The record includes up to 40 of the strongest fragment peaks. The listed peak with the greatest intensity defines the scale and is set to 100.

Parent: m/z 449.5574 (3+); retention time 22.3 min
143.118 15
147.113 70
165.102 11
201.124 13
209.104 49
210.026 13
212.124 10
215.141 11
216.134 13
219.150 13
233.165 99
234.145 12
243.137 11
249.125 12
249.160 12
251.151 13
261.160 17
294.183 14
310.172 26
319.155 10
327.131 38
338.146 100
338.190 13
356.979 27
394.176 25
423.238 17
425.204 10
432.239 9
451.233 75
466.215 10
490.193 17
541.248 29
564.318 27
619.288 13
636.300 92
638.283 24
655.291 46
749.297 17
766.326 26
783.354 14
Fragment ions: 147.113 y1, 234.145 y2, 394.176 y3, 541.248 y4, 655.291 y5, 783.354 y6, 209.104 b2, 338.146 b3, 451.233 b4, 564.318 b5, 216.134 y2-18, 766.326 y6-17, 423.238 a4, 215.141 internal-EI-28, 243.137 internal-EI
Best match: AHEILQNFC(+57.02)SK (prob. 0.99)
PTMs: carbamidomethylation on C9; Elemental formula: C58H91N17O18S; Calculated mass: 1345.6449 Da; Mass error: +4.1 ppm; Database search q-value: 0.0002; Precursor neutral mass: 1345.650 Da; Order taken from the database: A1-H2

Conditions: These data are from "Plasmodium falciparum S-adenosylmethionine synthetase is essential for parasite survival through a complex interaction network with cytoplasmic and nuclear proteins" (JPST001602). Recorded for this sample: organism: Plasmodium falciparum; strain: NF54; extract: streptavidin pull-down of biotinylated proteins; method: nanoLC-MS/MS Orbitrap Exploris 480 DDA positive mode. Peptides were produced with trypsin as the protease. Spectra were acquired by HCD fragmentation.